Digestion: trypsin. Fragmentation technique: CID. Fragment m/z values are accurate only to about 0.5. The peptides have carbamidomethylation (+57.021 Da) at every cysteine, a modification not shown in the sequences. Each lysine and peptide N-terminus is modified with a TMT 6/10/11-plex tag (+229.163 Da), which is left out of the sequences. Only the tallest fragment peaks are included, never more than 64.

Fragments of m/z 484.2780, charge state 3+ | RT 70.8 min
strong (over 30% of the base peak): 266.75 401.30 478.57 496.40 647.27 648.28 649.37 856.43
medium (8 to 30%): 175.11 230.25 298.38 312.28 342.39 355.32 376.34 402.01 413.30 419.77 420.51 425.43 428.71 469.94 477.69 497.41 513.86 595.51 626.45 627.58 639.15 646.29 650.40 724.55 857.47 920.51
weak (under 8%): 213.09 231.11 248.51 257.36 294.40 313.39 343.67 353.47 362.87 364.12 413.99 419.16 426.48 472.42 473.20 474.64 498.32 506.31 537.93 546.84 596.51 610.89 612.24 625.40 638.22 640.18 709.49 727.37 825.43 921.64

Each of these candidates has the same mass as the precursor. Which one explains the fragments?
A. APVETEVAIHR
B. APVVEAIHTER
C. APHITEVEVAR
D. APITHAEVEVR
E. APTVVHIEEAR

A: APVETEVAIHR.

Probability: 0.99
Marked peaks: y1+ at 175.11, y5++ at 298.38, y2+ at 312.28, b5-H2O++ at 355.32, y6++ at 362.87, y7++ at 413.30, b6-H2O++ at 419.77, y3+ at 425.43, y3+ 13C at 426.48, b6++ at 428.71, y4+ at 496.40, b8++ at 513.86, y5+ at 595.51, y5+ 13C at 596.51, b4+ at 626.45, b4+ 13C at 627.58, b10++ at 639.15, b5-H2O+ at 709.49, y6+ at 724.55, b5+ at 727.37, b6+ at 856.43, b6+ 13C at 857.47